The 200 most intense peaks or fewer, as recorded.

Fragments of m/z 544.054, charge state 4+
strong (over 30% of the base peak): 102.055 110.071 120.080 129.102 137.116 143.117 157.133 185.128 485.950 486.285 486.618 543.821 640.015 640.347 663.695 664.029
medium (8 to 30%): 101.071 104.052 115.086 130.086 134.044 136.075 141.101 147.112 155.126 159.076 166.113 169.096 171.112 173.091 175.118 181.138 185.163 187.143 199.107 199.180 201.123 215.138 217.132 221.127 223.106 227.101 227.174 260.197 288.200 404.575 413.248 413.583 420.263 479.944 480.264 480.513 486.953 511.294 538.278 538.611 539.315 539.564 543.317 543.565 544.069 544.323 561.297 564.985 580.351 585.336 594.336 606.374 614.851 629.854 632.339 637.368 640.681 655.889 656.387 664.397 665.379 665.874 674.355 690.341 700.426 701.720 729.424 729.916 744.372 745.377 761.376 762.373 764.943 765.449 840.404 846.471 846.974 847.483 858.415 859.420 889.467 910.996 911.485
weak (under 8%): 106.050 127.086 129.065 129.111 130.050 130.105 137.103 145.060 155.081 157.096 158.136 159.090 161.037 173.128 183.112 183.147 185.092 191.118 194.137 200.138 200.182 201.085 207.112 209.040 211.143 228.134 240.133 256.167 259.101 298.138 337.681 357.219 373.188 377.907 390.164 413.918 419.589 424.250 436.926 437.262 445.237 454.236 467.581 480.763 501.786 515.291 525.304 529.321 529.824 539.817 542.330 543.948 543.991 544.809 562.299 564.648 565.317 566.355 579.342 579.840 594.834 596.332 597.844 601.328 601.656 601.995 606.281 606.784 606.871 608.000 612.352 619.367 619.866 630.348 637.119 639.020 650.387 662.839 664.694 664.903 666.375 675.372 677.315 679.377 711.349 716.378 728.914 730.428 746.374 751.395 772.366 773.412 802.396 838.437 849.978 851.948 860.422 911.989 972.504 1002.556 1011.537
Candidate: ALAPEYAKAAGKLKAEGSEIR - 0.99
Molecular formula: C96H161N27O30
Explained intensity: 32%
Backbone bonds with an ion: 16 of 20
Protein match: Protein disulfide-isomerase (P4HB, P07237)
Location: 58-78
Neutral mass: 2172.187 Da
Order not shown by the fragments: A1-L2, G11-K12, G17-E19
Peaks accounted for: 175.118: y1+ +R, 288.200: y2+ +I, 561.297: y5+ +GSE, 690.341: y6+ +E, 761.376: y7+ +A, 889.467: y8+ +K, 445.237: y8++, 1002.556: y9+ +L, 501.786: y9++, 594.336: y11++ +GK, 629.854: y12++ +A, 665.379: y13++ +A, 729.424: y14++ +K, 764.943: y15++ +A, 846.471: y16++ +Y, 564.648: y16+++, 910.996: y17++ +E, 640.015: y18+++ +P, 480.264: y18++++, 663.695: y19+++ +A, 185.128: b2+ +AL, 256.167: b3+ +A, 585.336: y11-H2O++, 157.133: a2+, 298.138: internal APE, 390.164: internal PEY, 102.055: imm E, 129.111: imm R, 136.075: imm Y, 158.136: a2+ M+1, 480.513: y18++++ M+1, 480.763: y18++++ M+2, 562.299: y5+ M+1, 564.985: y16+++ M+1, 565.317: y16+++ M+2, 594.834: y11++ M+1, 640.347: y18+++ M+1, 640.681: y18+++ M+2, 664.029: y19+++ M+1, 762.373: y7+ M+1, 765.449: y15++ M+1, 846.974: y16++ M+1, 847.483: y16++ M+2

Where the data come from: This sample is of Homo sapiens origin. Experimental condition: material: cell lysate; method: SILAC, Q Exactive; silac pair: MCF-10A vs MCF-7. Enzyme used for proteolysis: trypsin. MS2 fragmentation method: HCD.